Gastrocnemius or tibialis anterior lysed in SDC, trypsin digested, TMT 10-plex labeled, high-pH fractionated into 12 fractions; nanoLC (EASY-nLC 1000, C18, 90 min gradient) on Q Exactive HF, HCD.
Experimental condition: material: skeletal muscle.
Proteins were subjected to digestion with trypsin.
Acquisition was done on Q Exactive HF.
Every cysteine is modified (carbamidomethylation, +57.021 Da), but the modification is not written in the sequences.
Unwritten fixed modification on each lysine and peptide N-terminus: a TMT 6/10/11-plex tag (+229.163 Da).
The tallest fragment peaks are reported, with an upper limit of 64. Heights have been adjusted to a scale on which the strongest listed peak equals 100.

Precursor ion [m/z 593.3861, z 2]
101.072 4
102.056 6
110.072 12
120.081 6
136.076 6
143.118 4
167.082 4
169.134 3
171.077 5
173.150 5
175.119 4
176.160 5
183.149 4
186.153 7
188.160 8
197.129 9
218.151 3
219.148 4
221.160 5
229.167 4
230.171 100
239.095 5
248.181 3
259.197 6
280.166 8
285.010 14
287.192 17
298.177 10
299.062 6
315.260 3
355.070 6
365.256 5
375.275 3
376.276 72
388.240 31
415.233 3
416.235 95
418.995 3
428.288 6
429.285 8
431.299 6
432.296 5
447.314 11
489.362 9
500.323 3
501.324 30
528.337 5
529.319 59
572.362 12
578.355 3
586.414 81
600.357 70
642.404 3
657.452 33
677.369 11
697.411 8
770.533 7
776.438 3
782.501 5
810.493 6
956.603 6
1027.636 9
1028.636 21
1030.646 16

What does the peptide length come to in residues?
Peptide length = 7 residues.

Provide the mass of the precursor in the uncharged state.
1184.758 Da, i.e. (m/z − 1.00728) × 2.

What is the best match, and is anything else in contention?
GEIAPLK
Confidence in the match: 0.99

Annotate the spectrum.
cleaved tag (230.171), b2+ (416.235), y3+ (586.414), y1+ (376.276), b4+ (600.357), b3+ (529.319), y4+ (657.452), a2+ (388.240), a3+ (501.324), b1+ (287.192), a4+ (572.362), y2+ (489.362), b5+ (697.411), y5+ (770.533), a1+ (259.197), immonium E (102.056), b6+ (810.493), a6+ (782.501)

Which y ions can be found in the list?
y1, y2, y3, y4 and y5.

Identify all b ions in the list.
b1, b2, b3, b4, b5 and b6.